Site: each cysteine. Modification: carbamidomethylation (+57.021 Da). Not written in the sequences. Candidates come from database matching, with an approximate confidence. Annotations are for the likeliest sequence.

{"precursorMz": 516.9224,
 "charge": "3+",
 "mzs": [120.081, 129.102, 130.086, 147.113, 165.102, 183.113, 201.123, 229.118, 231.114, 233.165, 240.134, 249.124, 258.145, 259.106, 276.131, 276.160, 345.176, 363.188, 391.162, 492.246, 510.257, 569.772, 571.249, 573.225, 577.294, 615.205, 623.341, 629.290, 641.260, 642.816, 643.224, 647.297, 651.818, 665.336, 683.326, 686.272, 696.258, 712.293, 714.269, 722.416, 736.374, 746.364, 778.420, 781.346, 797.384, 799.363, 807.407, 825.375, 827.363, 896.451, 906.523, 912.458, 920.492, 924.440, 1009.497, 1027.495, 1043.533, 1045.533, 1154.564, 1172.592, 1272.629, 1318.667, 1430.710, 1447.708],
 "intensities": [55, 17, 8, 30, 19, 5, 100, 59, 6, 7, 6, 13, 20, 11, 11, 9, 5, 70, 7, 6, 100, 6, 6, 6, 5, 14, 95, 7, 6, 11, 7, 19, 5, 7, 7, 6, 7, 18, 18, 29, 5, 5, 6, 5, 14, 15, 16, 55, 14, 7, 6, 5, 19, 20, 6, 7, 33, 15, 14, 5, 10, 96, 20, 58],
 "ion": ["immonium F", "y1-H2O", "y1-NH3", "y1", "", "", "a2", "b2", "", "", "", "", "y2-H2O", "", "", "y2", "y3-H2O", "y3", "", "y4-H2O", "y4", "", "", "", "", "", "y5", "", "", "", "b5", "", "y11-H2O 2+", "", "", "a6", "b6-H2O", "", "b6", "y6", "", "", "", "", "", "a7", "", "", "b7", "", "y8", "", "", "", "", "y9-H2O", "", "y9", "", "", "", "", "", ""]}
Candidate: VEFQDALVLFSEK with an aluminium ion in place of three protons (+23.958 Da); the site is not settled (confidence 0.90)
Precursor neutral mass: 1547.745 Da

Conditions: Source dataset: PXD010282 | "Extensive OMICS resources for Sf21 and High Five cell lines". The study covers Spodoptera frugiperda and Trichoplusia ni. Conditions of this sample: strain: High Five; material: cells; extract: tryptic peptides, high pH reversed-phase prefractionated; method: MaxQuant Andromeda peak list, HCD FTMS. Digestion of the proteins employed trypsin. Fragment peaks have been charge-reduced to 1+ wherever their charge could be determined.